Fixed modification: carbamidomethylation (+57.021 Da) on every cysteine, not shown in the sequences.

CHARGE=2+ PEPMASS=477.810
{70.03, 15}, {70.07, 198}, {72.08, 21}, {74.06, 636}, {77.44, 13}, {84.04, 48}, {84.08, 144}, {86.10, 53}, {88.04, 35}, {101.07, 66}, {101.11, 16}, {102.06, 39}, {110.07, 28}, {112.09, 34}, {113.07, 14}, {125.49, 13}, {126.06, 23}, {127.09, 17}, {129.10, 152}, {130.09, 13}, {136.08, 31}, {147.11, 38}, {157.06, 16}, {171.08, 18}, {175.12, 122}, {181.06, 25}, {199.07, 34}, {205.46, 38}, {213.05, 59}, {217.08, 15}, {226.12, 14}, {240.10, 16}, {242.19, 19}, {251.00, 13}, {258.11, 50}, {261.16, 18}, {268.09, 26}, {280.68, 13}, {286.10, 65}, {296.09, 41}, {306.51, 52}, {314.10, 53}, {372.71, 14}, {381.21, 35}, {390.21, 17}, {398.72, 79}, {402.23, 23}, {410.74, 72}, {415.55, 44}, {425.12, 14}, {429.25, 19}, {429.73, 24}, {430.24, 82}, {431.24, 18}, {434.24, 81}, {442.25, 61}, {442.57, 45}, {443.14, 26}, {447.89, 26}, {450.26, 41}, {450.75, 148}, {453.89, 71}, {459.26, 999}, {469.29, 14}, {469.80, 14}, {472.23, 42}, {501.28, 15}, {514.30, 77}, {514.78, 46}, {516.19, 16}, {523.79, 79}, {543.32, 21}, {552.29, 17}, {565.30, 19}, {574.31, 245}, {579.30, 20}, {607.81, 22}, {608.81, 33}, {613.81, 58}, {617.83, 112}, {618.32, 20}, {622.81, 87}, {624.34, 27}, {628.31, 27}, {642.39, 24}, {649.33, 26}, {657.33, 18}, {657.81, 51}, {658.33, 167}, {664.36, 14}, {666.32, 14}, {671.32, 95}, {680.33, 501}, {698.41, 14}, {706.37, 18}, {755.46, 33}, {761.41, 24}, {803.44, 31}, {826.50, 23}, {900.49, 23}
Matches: {"KALKPIER": "probable"}
PTMs: none
Theoretical neutral mass: 953.6022 Da
Bond coverage: 5 of 7
Neutral mass: 953.605 Da
Order not shown by the fragments: P5-E7
Assignments: 70.07 (immonium P); 84.04 (immonium E-H2O); 84.08 (immonium K-NH3); 86.10 (immonium L/I); 101.11 (a1+); 102.06 (immonium E); 112.09 (immonium R-NH3); 175.12 (y1+); 469.29 (p-NH3++); 469.80 (p-NH3++ iso1); 514.30 (y4+); 642.39 (y5+); 755.46 (y6+); 826.50 (y7+)

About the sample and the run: This sample is of Homo sapiens origin. The study examines how H3.3K27M oncohistones drive CREB5/ID1 expression to sustain stem-like states in diffuse intrinsic pontine glioma cells, and how CREB5 cooperates with BRG1. Flag-tag immunoprecipitation coupled with mass spectrometry was used to identify interaction partners of a Flag-tagged bait, compared with an empty-vector control. Experimental condition: material: anti-Flag immunoprecipitate from whole-cell lysate; extract: Flag affinity pull-down, SDS-PAGE gel bands. Proteins were cut into peptides with trypsin. The measurements used Q Exactive HF as the mass spectrometer and HCD for fragmentation.